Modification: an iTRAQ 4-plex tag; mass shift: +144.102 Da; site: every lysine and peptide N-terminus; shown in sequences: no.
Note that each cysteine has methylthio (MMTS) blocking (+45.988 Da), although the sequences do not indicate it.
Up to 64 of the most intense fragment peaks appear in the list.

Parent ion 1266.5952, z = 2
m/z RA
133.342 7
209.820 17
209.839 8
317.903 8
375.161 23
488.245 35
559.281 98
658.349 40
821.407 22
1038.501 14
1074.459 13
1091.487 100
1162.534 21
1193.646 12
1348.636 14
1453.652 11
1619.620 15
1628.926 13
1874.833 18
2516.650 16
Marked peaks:
ion	m/z
y10	1091.487
y11 +A	1162.534
y13 +SV	1348.636
y17	1874.833
b2 +DD	375.161
b3 +L	488.245
b4 +A	559.281
b5 +V	658.349
b6 +Y	821.407
y10-NH3	1074.459
Peptide candidates:
* DDLAVYSEFSVAPPSTCTNVAR (90%)
Modified residues: only the fixed ones
Chemical formula: C106[13C]3H170N27[15N]O37S2
Error: -1.4 ppm
Intensity explained: 76%
Backbone bonds with an ion: 8 of 21
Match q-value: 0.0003
Precursor neutral mass: 2531.176 Da
Residues whose order the peaks leave open: D1-D2, S7-F9, S10-V11, P13-R22

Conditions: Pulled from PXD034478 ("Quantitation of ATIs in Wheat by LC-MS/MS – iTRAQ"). Species in the dataset: Triticum aestivum and Triticum turgidum subsp. durum. Proteolysis: trypsin. The instrument was Q Exactive HF.